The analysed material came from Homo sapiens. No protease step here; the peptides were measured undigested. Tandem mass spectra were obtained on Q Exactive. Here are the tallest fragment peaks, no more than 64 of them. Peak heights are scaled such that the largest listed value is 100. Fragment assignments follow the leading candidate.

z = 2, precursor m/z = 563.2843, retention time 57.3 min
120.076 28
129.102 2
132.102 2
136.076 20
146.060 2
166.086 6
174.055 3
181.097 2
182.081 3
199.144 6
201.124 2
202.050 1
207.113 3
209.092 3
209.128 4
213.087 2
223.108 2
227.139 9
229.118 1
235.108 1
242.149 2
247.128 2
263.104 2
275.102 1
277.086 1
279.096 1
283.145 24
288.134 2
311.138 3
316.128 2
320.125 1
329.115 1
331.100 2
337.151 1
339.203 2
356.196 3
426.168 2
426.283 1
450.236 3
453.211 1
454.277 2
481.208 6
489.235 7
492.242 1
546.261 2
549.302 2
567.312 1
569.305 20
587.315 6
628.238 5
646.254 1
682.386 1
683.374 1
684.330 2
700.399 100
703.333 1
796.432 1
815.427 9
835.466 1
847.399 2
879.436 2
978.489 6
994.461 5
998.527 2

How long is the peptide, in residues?
9 residues in total.

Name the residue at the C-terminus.
The residue is leucine or isoleucine (L/I).

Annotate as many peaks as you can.
132.102: y1
247.128: y2
700.399: y6
815.427: y7
978.489: y8
311.138: b2
426.168: b3
879.436: b7
994.461: b8
229.118: y2-H2O
682.386: y6-H2O
683.374: y6-NH3
283.145: a2
201.124: internal-SL
213.087: internal-DP
279.096: internal-YD
454.277: internal-PRSL
569.305: internal-PRSLD
136.076: immonium Y

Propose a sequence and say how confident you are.
FYDPRSLDI (99%)

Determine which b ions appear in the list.
b2, b3, b7 and b8.

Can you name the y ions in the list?
y1, y2, y6, y7 and y8.